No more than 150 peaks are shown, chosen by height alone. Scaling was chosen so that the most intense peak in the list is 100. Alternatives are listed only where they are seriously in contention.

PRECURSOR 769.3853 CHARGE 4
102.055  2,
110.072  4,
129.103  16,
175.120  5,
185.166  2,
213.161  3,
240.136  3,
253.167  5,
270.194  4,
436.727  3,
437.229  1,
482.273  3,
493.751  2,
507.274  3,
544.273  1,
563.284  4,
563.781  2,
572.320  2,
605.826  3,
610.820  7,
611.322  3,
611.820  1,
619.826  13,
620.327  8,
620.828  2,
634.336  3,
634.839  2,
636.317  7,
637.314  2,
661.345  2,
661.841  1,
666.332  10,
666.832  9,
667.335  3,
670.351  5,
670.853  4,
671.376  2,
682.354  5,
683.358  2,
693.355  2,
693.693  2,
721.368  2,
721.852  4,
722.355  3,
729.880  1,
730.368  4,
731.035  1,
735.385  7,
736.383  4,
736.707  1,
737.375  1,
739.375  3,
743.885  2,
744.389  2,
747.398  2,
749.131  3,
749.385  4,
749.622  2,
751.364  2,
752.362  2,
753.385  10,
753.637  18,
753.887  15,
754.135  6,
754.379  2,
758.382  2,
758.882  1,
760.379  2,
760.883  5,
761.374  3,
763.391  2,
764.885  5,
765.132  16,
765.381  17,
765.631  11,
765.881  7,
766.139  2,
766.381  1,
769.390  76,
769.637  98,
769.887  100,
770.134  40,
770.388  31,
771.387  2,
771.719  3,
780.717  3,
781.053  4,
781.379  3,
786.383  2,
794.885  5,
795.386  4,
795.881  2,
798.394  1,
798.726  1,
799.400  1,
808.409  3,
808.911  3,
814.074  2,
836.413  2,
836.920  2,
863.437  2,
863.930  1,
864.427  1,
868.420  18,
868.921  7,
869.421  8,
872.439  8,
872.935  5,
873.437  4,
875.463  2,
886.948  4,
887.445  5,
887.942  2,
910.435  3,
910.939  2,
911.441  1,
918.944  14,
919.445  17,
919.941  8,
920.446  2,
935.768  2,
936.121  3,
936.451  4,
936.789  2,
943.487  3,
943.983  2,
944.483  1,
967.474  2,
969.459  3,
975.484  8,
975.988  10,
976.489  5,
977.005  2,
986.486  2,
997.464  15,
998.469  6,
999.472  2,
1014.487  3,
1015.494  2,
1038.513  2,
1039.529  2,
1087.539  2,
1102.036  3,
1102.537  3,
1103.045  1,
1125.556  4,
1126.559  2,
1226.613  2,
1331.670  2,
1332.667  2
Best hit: IRPDAEGEEKLTFEQPFTNHVEGM[Oxidation]KR
Confidence: very strong
PTMs: oxidation on M24
Bonds covered: 19 of 25
Residues the ladder does not order: I1-R2, P3-D4, A5-E6, P16-F17, G23-K25
Identified fragments: y1 at 175.120, y4 at 507.274, y5 at 636.317, y6 at 735.385, y7 at 872.439, y7^2+ at 436.727, y8 at 986.486, y8^2+ at 493.751, y9 at 1087.539, y9^2+ at 544.273, y11 at 1331.670, y11^2+ at 666.332, y12^2+ at 730.368, y13^2+ at 794.885, y15^2+ at 918.944, y16^2+ at 975.484, y17^2+ at 1039.529, y17^3+ at 693.355, y20^3+ at 798.394, b2 at 270.194, b4 at 482.273, b6 at 682.354, b7 at 739.375, b8 at 868.420, b9 at 997.464, b10 at 1125.556, b10^2+ at 563.284, b11^2+ at 619.826, b12^2+ at 670.351, b13^2+ at 743.885, b14^2+ at 808.409, b19^2+ at 1102.036, b20^3+ at 780.717, b25^3+ at 967.474, y5-CH4SO at 572.320, y8-NH3 at 969.459, y11-CH4SO^2+ at 634.336, y12-NH3^2+ at 721.852, y15-CH4SO^2+ at 886.948, y15-NH3^2+ at 910.435, y16-CH4SO^2+ at 943.487, b2-NH3 at 253.167, b7-H2O at 721.368, b11-H2O^2+ at 610.820, b12-H2O^2+ at 661.345, b14-H2O^2+ at 799.400, b15-H2O^2+ at 863.437, parent-CH4SO^4+ at 753.385, parent-H2O^4+ at 764.885, parent-NH3^4+ at 765.132, parent^4+ at 769.390, imm E at 102.055, imm H at 110.072, y7^2+ isotope at 437.229, b10^2+ isotope at 563.781, b11-H2O^2+ isotope at 611.322, b11-H2O^2+ 2nd isotope at 611.820, b11^2+ isotope at 620.327, b11^2+ 2nd isotope at 620.828, y11-CH4SO^2+ isotope at 634.839, b12-H2O^2+ isotope at 661.841, y11^2+ isotope at 666.832, y11^2+ 2nd isotope at 667.335, b12^2+ isotope at 670.853, b6 isotope at 683.358, y17^3+ isotope at 693.693, y12-NH3^2+ isotope at 722.355, y6 isotope at 736.383, b13^2+ isotope at 744.389, parent-CH4SO^4+ isotope at 753.637, parent-CH4SO^4+ 2nd isotope at 753.887, parent-CH4SO^4+ 3rd isotope at 754.135, parent-NH3^4+ isotope at 765.381, parent-NH3^4+ 2nd isotope at 765.631, parent-NH3^4+ 3rd isotope at 765.881, parent^4+ isotope at 769.637, parent^4+ 2nd isotope at 769.887, parent^4+ 3rd isotope at 770.134, b20^3+ isotope at 781.053, y13^2+ isotope at 795.386, y13^2+ 2nd isotope at 795.881, y20^3+ isotope at 798.726, b14^2+ isotope at 808.911, b8 isotope at 869.421, y7 isotope at 873.437, y15-CH4SO^2+ isotope at 887.445, y15-CH4SO^2+ 2nd isotope at 887.942, y15-NH3^2+ isotope at 910.939, y15-NH3^2+ 2nd isotope at 911.441, y15^2+ isotope at 919.445, y15^2+ 2nd isotope at 919.941, y15^2+ 3rd isotope at 920.446, y16-CH4SO^2+ isotope at 943.983, y16-CH4SO^2+ 2nd isotope at 944.483, y16^2+ isotope at 975.988, y16^2+ 2nd isotope at 976.489, b9 isotope at 998.469, b9 2nd isotope at 999.472, b19^2+ isotope at 1102.537, b19^2+ 2nd isotope at 1103.045, b10 isotope at 1126.559, y11 isotope at 1332.667

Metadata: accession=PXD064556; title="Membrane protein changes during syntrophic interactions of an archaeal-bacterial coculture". Organisms in this study: Nitratidesulfovibrio vulgaris str. Hildenborough and Methanococcus maripaludis S2. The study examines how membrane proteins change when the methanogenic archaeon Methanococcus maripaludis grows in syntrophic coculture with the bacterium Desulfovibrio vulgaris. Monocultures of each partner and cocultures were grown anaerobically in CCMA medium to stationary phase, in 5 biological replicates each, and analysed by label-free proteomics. The sample: material: whole cells; medium: CCMA medium, anaerobic, 37 °C; time: stationary phase. The proteins underwent trypsin digestion. Acquisition: HCD on Orbitrap Exploris 480.